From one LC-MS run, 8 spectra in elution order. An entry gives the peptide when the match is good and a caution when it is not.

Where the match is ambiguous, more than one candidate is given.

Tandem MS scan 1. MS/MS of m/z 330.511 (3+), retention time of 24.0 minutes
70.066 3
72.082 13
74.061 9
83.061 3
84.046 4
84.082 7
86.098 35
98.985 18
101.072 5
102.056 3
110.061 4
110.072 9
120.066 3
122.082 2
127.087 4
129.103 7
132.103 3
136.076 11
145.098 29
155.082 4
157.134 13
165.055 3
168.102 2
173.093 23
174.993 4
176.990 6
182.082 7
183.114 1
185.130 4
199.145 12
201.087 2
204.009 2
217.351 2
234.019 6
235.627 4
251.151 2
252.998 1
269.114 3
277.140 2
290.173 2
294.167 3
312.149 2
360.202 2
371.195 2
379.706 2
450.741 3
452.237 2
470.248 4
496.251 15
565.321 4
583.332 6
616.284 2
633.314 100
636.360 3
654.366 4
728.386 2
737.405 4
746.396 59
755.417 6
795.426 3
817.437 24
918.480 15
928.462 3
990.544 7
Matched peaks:
74.06 immonium T
86.10 immonium L/I
110.07 immonium H
136.08 immonium Y
145.10 a2+
155.08 b2-H2O+
157.13 internal-AL-CO
173.09 b2+
182.08 y1+
185.13 internal-AL
251.15 internal-LH
269.11 y2+
294.17 internal-HR
450.74 y8-H2O++
452.24 internal-HRAS
496.25 y4+
616.28 y5-NH3+
633.31 y5+
728.39 y6-H2O+
746.40 y6+
817.44 y7+
918.48 y8+
Assignment: ATALHRASY
Confidence: 0.99
Formula: C43H68N14O13

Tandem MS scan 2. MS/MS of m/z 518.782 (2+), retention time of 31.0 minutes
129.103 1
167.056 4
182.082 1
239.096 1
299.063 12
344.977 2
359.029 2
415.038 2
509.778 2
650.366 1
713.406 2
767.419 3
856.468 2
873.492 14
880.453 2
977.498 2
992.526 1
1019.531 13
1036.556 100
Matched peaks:
182.08 y1+
509.78 precursor-H2O++
650.37 y6+
713.41 b6+
767.42 b7-NH3+
880.45 y8+
1036.56 precursor+
Assignment: RTEGIRAAY
Confidence: 0.90
Formula: C44H73N15O14

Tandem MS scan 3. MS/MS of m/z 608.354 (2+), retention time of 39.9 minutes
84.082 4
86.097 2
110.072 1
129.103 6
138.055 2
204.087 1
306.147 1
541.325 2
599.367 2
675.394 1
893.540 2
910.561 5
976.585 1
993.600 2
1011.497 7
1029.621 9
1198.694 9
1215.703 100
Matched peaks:
84.08 immonium K-NH3
86.10 immonium L/I
306.15 y2+
541.33 b4+
675.39 y5+
893.54 b7-NH3+
910.56 b7+
993.60 b8-H2O+
1215.70 precursor+
Assignment: RLRDQIKTW
Confidence: 0.90
Formula: C54H90N18O14

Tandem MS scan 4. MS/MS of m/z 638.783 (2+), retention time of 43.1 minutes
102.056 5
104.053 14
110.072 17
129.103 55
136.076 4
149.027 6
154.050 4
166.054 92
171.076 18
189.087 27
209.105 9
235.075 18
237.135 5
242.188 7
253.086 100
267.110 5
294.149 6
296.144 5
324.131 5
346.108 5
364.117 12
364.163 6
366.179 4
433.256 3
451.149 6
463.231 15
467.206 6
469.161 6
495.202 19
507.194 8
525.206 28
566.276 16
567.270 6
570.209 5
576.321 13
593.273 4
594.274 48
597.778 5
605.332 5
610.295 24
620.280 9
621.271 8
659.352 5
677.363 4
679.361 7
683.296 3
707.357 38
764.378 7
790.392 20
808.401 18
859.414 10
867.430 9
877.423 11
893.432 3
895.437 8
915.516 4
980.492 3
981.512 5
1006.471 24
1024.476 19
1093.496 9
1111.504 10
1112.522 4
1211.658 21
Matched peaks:
102.06 immonium E
104.05 immonium M
110.07 immonium H
166.05 y1+
189.09 y2-CH4SO+
235.08 y2-H2O+
237.14 internal-HV
253.09 y2+
267.11 internal-EH
364.12 y3-H2O+
364.16 internal-PEH
366.18 internal-EHV
451.15 y4-H2O+
463.23 internal-PEHV
467.21 a4+
469.16 y4+
495.20 b4+
566.28 a5+
570.21 y5+
594.27 b5+
677.36 internal-PEHVLT
679.36 a6+
683.30 y6+
707.36 b6+
790.39 b7-H2O+
808.40 b7+
877.42 b8-H2O+
895.44 b8+
1006.47 b9-H2O+
1024.48 b9+
1093.50 b10-H2O+
1111.50 b10+
Assignment: MPEHVLTSESM(ox)
Confidence: 0.99
Formula: C52H85N13O20S2

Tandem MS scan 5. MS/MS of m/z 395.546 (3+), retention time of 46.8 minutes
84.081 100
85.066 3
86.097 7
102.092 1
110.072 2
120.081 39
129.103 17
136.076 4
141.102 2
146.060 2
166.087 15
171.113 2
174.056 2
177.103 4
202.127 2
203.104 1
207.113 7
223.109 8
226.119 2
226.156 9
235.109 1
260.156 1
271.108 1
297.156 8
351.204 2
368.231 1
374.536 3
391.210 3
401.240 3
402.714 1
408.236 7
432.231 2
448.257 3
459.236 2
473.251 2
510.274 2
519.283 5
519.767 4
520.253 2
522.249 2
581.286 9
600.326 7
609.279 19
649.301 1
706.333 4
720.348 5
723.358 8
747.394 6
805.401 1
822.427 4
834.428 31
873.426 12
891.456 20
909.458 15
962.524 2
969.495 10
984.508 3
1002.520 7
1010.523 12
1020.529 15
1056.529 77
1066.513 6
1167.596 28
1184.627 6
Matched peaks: none
Assignment: none found

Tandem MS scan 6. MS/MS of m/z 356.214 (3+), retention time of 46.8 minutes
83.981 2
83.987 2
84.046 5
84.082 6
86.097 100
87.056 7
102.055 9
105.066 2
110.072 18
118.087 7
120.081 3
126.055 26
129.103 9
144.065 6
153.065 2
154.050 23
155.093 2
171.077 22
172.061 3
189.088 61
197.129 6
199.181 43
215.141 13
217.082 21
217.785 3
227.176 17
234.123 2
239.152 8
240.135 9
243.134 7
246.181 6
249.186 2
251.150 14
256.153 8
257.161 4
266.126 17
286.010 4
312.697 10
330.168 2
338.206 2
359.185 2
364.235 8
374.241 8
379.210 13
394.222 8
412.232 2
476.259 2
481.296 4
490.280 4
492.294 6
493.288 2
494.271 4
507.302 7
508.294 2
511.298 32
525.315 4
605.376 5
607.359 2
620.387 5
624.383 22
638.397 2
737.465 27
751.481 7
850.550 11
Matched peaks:
84.05 immonium E-H2O
84.08 immonium K-NH3
86.10 immonium L/I
102.06 immonium E
110.07 immonium H
118.09 y1+
189.09 a2+
199.18 internal-LL-CO
215.14 internal-EL-CO
217.08 b2+
227.18 internal-LL
243.13 internal-EL
246.18 y2+
251.15 internal-LH
256.15 y4++
257.16 internal-QK
266.13 internal-HQ
312.70 y5++
330.17 b3+
364.24 internal-LLH
374.24 y3+
379.21 internal-LHQ
394.22 internal-HQK
481.30 y8-H2O++
492.29 internal-LLHQ
493.29 y4-H2O+
494.27 y4-NH3+
507.30 internal-LHQK
511.30 y4+
607.36 y5-NH3+
624.38 y5+
737.47 y6+
850.55 y7+
Assignment: SELLLHQKV
Confidence: 0.99
Formula: C48H83N13O14

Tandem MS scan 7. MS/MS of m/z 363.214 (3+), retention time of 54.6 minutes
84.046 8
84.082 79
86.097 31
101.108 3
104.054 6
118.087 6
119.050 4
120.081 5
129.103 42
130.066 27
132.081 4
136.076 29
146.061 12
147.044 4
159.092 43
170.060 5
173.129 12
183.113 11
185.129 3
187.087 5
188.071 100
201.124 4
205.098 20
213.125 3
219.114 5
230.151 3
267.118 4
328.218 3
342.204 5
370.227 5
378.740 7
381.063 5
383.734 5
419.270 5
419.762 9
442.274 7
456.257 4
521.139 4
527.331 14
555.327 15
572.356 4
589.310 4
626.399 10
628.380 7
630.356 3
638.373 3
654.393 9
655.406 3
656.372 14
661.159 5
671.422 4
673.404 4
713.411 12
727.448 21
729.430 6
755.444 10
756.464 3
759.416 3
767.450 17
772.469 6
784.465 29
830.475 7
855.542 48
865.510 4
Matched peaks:
84.05 immonium E-H2O
84.08 immonium K-NH3
86.10 immonium L/I
101.11 a1+
159.09 immonium W
187.09 y1-H2O+
205.10 y1+
213.13 b2-NH3+
230.15 b2+
328.22 b6++
383.73 b7-H2O++
442.27 b8++
456.26 internal-GLRE
589.31 y4+
759.42 y6+
767.45 b7-NH3+
784.47 b7+
Assignment: KTVGLREVW
Confidence: 0.99
Formula: C50H82N14O13

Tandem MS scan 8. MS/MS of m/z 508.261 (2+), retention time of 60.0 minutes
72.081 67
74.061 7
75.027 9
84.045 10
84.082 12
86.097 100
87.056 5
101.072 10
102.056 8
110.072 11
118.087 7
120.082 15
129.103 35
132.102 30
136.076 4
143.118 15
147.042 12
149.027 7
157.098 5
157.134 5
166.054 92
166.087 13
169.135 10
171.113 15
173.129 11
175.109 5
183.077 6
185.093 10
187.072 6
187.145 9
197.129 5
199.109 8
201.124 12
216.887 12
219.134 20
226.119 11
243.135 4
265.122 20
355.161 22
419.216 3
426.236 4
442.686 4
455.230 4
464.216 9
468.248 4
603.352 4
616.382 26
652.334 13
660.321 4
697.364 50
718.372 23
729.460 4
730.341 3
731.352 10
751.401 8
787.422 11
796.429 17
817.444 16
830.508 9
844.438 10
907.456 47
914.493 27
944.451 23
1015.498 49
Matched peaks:
72.08 immonium V
84.05 immonium E-H2O
86.10 immonium L/I
101.07 immonium Q
102.06 immonium E
157.10 a2+
166.05 y1+
185.09 b2+
201.12 y2-CH4SO+
265.12 y2+
355.16 internal-PQE
468.25 internal-LPQE
652.33 b6+
751.40 b7+
Assignment: SPLPQEVVM(ox)
Confidence: 0.60
Alternative assignments: something unlisted (0.40)

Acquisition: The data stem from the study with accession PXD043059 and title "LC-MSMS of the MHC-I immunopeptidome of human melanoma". This sample is of Homo sapiens origin. Experimental condition: extract: MHC class I immunoprecipitated peptides. Note that the peptides were measured with no protease digestion. Note that the instrument was orbitrap.